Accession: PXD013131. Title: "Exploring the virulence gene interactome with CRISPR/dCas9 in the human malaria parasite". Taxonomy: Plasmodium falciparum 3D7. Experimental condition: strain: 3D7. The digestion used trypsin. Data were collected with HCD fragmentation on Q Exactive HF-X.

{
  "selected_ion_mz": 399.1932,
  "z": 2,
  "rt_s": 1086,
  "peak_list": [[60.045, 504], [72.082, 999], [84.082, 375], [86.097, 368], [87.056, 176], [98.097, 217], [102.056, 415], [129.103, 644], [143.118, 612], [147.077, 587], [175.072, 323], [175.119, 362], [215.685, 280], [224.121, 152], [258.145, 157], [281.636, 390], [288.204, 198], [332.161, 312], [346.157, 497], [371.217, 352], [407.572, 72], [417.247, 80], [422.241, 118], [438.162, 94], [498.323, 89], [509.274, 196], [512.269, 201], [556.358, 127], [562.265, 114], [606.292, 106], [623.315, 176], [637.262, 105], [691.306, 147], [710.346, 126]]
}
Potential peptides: {"SSNSFQK": 0.99}
Monoisotopic mass: 796.3715 Da
Share of listed intensity explained: 36%
Bond coverage: 4 of 6
From protein: Inner membrane complex protein 1c, putative (PF3D7_1003600, Q8IK01)
Precursor neutral mass: 796.372 Da
Residues whose order the peaks leave open: F5-K7
Assignments: 129.103 = y1-H2O | 147.077 = a2 | 60.045 = a1 | 84.082 = immonium K-NH3 | 175.072 = b2 | 509.274 = y4 | 87.056 = immonium N | 623.315 = y5 | 258.145 = y2-NH3 | 710.346 = y6 | 422.241 = y3 | 606.292 = y5-NH3